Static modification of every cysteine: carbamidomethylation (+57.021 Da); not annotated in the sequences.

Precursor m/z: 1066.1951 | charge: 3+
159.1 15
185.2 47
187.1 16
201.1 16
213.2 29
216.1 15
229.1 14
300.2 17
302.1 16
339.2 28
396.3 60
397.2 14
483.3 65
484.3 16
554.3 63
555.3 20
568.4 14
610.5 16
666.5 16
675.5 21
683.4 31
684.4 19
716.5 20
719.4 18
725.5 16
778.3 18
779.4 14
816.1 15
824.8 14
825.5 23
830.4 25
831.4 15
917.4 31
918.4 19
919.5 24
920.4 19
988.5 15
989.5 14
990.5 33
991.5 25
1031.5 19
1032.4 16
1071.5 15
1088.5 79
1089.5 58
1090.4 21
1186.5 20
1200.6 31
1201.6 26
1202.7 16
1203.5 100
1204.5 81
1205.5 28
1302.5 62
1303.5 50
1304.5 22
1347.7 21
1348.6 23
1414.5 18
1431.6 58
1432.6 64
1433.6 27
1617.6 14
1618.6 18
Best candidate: LVSQTGPVHAPIFTMSVEVDGNSFEASGPSK[Label:13C(6)15N(2)]
Assignment confidence: 0.99
Backbone bonds with an ion: 18 of 30 | Source protein: Interleukin enhancer-binding factor 3 (ILF3, Q12906) | Order not shown by the fragments: L1-V2, Q4-H9, P11-I12, T14-M15, S16-V17, F24-E25, P29-K31
Annotated peaks:
159.1 15 ?
185.2 47 a2
187.1 16 ?
201.1 16 ?
213.2 29 b2
216.1 15 ?
229.1 14 ?
300.2 17 b3
302.1 16 ?
339.2 28 y3
396.3 60 y4
397.2 14 y4 M+1
483.3 65 y5
484.3 16 y5 M+1
554.3 63 y6
555.3 20 y6 M+1
568.4 14 ?
610.5 16 ?
666.5 16 ?
675.5 21 ?
683.4 31 y7 or b7
684.4 19 ?
716.5 20 y14²⁺
719.4 18 ?
725.5 16 ?
778.3 18 ?
779.4 14 ?
816.1 15 ?
824.8 14 ?
825.5 23 ?
830.4 25 y8
831.4 15 y8 M+1
917.4 31 y9
918.4 19 y9 M+1
919.5 24 b9
920.4 19 ?
988.5 15 b19-H2O²⁺
989.5 14 ?
990.5 33 b10
991.5 25 b10 M+1
1031.5 19 y10
1032.4 16 y10 M+1
1071.5 15 y11-NH3
1088.5 79 y11
1089.5 58 y11 M+1
1090.4 21 ?
1186.5 20 y12-NH3
1200.6 31 b12
1201.6 26 b12 M+1
1202.7 16 ?
1203.5 100 y12
1204.5 81 y12 M+1
1205.5 28 ?
1302.5 62 y13
1303.5 50 y13 M+1
1304.5 22 ?
1347.7 21 b13
1348.6 23 b26-H2O²⁺
1414.5 18 y14-NH3
1431.6 58 y14
1432.6 64 y14 M+1
1433.6 27 ?
1617.6 14 y16
1618.6 18 ?

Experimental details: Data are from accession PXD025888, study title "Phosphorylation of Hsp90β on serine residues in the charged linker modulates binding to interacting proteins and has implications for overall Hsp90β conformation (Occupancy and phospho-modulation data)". In terms of species, the sample is from Homo sapiens. Analysis was carried out on Orbitrap Fusion. Low-resolution MS/MS; allow 0.5 m/z on fragment masses.